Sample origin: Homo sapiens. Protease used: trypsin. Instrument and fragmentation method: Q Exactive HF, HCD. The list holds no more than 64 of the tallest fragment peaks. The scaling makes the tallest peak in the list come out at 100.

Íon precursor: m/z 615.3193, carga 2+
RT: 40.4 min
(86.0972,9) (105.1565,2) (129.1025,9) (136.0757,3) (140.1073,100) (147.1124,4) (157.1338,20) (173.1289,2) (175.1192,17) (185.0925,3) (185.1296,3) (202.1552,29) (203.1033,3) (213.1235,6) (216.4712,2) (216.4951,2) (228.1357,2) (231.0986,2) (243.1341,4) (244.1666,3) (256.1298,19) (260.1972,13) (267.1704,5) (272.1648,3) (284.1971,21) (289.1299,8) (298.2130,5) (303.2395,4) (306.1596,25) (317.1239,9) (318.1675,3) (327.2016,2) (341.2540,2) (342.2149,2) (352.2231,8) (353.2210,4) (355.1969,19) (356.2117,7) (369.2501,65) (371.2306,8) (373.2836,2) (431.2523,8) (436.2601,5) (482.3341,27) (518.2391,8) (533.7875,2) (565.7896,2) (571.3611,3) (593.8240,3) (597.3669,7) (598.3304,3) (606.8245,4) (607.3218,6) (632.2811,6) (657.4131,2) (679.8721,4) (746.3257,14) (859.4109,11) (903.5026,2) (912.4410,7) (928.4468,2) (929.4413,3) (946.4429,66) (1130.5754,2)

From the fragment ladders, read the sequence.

The neutral mass of the precursor (m/z 615.3193, 2+) is 1228.624 Da.

The y ladder begins at 19.018 (water plus a proton) and is read from the C-terminus:
y1 175.1192: +156.1014 = R
y2 306.1596: +131.0404 = M
y4 518.2391: +212.0795 = tentatively D + P, order unknown
y5 632.2811: +114.0420 = N
y6 746.3257: +114.0446 = N
y7 859.4109: +113.0852 = L/I
y8 946.4429: +87.0320 = S
Step from the final y ion to the whole peptide (MH+): 283.19 = a gap of unknown composition

From the N-terminus, the b series, with one proton (1.007) as its origin:
b ion 284.1971: +283.1898 = a gap of unknown composition
b ion 371.2306: +87.0335 = S

Together the steps give [283.1898]SLNN[212.0795]MR, with each open stretch written as its mass. Read L as L or I.

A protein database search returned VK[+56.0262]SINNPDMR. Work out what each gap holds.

283.1898: VK[+56.0262], 283.190 by calculation
212.0795: PD, 212.080 by calculation
Peptide mass: 1228.623 Da (calculated).

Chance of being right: 0.90
Annotated peaks: 86.10 immonium L/I, 175.12 y1, 267.17 b2-NH3, 284.20 b2, 289.13 y2-NH3, 306.16 y2, 353.22 b3-H2O, 371.23 b3, 518.24 y4, 565.79 y9 2+, 632.28 y5, 746.33 y6, 859.41 y7, 946.44 y8